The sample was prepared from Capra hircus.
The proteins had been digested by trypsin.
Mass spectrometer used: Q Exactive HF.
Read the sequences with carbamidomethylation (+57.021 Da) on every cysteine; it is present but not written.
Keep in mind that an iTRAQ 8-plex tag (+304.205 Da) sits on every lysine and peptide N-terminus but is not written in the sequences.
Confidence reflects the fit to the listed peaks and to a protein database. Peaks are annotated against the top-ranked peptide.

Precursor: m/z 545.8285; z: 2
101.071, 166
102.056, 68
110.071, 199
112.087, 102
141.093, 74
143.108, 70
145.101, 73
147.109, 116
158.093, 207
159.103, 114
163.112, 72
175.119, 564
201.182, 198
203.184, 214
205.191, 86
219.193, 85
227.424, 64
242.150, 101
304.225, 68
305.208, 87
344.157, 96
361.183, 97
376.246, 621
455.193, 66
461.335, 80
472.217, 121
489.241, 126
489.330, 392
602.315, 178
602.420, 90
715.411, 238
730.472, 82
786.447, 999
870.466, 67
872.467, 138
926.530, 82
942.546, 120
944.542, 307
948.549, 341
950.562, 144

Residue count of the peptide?
Residues: 7.

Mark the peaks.
175.119,y1
361.183,y3
489.241,y4
602.315,y5
715.411,y6
376.246,b1
489.330,b2
602.420,b3
730.472,b4
158.093,y1-NH3
344.157,y3-NH3
472.217,y4-NH3
461.335,a2
242.150,LQ internal
101.071,imm Q
102.056,imm E
112.087,imm R-NH3

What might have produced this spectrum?
- ALLQGER: 98%